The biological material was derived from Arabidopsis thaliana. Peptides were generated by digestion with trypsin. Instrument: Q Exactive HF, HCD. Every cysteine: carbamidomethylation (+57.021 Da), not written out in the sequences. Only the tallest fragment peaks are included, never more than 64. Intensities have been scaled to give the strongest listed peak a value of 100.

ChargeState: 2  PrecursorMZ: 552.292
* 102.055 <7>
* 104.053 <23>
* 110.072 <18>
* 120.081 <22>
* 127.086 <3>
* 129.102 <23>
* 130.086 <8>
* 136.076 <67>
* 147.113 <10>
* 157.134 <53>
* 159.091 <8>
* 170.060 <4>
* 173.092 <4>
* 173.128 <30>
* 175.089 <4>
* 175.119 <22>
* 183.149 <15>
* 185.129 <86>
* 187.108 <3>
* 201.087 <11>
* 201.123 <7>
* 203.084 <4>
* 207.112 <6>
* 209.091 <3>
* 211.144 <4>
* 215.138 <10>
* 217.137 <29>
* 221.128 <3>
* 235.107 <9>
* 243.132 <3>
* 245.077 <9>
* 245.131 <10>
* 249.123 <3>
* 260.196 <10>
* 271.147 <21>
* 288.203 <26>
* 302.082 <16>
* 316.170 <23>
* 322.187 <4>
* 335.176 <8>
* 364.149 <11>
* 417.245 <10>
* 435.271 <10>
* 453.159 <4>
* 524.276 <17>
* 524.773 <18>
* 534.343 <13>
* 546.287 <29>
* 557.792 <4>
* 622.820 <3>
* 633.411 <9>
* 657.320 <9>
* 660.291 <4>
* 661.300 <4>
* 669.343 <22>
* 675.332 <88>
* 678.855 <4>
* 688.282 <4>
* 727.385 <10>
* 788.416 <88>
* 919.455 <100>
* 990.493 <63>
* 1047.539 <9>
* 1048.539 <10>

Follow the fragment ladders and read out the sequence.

The 2+ precursor ion, m/z 552.292, has neutral mass 1102.569 Da.

The y ladder begins at 19.018 (water plus a proton) and is read from the C-terminus:
y1 175.119: +156.101 = R
y2 288.203: +113.084 = L/I
y3 417.245: +129.042 = E
y4 546.287: +129.042 = E
y5 675.332: +129.045 = E
y6 788.416: +113.084 = L/I
y7 919.455: +131.039 = M
y8 990.493: +71.038 = A
Last y ion to whole peptide (MH+): 113.08 = L/I

b-ion series, N-terminus onward, starting at 1.007 (a proton):
b2 185.129: +184.122 = a gap, perhaps A + L/I
b3 316.170: +131.041 = M

The spectrum is assigned to IAMLEEELR, calculated mass 1102.569 Da. The mass differences alone cannot distinguish L from I.

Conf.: 99%
Matched peaks:
175.119 → y1
288.203 → y2
417.245 → y3
546.287 → y4
675.332 → y5
788.416 → y6
919.455 → y7
990.493 → y8
185.129 → b2
316.170 → b3
657.320 → y5-18
157.134 → a2
175.089 → AM-28 internal
203.084 → AM internal
215.138 → LE-28 internal
217.137 → ML-28 internal
243.132 → LE internal
245.131 → ML internal
102.055 → imm(E)
104.053 → imm(M)